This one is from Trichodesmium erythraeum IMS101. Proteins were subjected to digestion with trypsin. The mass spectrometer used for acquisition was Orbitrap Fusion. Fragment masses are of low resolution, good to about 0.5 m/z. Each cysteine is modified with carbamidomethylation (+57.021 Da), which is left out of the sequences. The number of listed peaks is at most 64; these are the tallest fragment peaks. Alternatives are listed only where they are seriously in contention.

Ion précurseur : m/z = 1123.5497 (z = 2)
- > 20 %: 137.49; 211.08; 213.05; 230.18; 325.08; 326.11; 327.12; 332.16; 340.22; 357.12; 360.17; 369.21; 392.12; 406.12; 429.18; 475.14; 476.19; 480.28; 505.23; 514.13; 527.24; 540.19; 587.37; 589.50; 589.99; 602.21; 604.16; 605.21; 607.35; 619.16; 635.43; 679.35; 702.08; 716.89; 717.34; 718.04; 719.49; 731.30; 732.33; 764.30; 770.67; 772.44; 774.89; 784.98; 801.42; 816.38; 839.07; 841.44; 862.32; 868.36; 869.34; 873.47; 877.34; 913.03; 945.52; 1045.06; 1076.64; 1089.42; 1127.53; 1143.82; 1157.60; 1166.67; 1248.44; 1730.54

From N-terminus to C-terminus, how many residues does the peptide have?
It contains 21 residues.

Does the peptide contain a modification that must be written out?
Yes, the peptide carries acetylation on the N-terminus.

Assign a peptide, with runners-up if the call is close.
1) [+42.0106]-GIFDEIVGAVNNLNQEGTGEK	0.99

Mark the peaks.
213.05: b2; 332.16: a3; 360.17: b3; 475.14: b4; 602.21: y11 2+ or y6-H2O; 604.16: b5; 717.34: b6; 816.38: b7; 862.32: y8; 873.47: b8; 1089.42: y10; 1157.60: b11

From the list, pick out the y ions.
y8 and y10.

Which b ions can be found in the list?
b2, b3, b4, b5, b6, b7, b8 and b11.

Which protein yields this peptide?
DUF937 domain-containing protein (Tery_2733, Q111A7), residues 2 to 22.